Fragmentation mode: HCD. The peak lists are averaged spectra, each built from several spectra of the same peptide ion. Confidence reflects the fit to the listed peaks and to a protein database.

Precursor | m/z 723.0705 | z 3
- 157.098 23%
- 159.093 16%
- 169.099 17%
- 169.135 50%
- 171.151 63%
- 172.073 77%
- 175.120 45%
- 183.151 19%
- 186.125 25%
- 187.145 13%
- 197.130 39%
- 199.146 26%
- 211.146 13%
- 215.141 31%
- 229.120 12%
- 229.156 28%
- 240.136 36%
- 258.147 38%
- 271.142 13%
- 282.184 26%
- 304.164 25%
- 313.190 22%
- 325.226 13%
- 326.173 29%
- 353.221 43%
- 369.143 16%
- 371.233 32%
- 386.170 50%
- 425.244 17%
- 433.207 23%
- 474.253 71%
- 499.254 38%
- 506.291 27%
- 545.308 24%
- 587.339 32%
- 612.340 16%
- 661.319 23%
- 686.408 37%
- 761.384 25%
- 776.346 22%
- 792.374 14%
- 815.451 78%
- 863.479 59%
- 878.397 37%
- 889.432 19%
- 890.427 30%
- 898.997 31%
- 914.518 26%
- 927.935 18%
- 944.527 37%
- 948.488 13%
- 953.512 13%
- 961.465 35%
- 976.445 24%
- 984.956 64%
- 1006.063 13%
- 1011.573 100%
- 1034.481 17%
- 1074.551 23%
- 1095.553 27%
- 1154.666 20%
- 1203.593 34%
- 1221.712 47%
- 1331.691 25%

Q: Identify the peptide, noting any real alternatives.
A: (carb)-LTIAPALLKELAESEGAIER (almost certain)

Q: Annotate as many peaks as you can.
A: 863.48 (y16²⁺) | 175.12 (y1) | 353.22 (b3-H2O) | 258.15 (b2) | 240.14 (b2-H2O) | 961.47 (y9) | 1203.59 (y11) | 371.23 (b3) | 899.00 (y17²⁺) | 890.43 (y8) | 282.18 (internal IAP) | 1331.69 (y12) | 304.16 (y2) | 761.38 (y7) | 545.31 (y5) | 1074.55 (y10) | 157.10 (b1) | 1006.06 (y19²⁺)

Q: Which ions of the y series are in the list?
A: y1, y2, y5, y7, y8, y9, y10, y11, y12, y16, y17 and y19.

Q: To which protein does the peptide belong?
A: Transaldolase B (talB, P0A870), residues 242 to 261.